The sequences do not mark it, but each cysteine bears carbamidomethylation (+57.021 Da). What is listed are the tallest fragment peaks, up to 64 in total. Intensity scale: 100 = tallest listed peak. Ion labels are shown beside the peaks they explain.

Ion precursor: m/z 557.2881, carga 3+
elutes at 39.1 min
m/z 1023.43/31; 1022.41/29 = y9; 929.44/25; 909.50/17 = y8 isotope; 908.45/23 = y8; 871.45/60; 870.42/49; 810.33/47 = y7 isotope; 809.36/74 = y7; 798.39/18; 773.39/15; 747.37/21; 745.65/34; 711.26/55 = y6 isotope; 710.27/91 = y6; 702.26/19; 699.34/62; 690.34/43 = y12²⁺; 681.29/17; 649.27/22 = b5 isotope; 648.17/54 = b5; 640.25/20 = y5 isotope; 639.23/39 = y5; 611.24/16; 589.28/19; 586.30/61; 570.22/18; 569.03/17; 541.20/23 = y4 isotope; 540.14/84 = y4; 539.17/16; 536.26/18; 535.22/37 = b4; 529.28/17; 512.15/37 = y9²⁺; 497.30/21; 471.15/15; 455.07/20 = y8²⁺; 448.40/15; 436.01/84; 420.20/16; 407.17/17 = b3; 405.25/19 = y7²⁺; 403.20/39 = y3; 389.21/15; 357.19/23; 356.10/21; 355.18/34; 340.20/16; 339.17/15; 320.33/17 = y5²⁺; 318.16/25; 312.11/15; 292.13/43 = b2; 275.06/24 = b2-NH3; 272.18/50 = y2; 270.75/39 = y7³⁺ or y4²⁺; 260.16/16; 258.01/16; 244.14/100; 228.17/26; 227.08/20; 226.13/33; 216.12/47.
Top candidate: YQDQLNVVAVHMPR
Confidence: 99%
Molecular formula: C73H116N22O21S; Precursor mass error: +1.1 ppm; Explained intensity: 46%

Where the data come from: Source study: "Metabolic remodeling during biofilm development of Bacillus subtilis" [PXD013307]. This one is from Bacillus subtilis subsp. subtilis NCIB 3610 = ATCC 6051 = DSM 10. Sample details: strain: NCIB 3610; material: pellicle biofilm cells; time: 28 h. The peptides result from digestion with trypsin. Which fragmentation method? HCD. Fragments were measured at unit resolution, so match them within 0.5 m/z.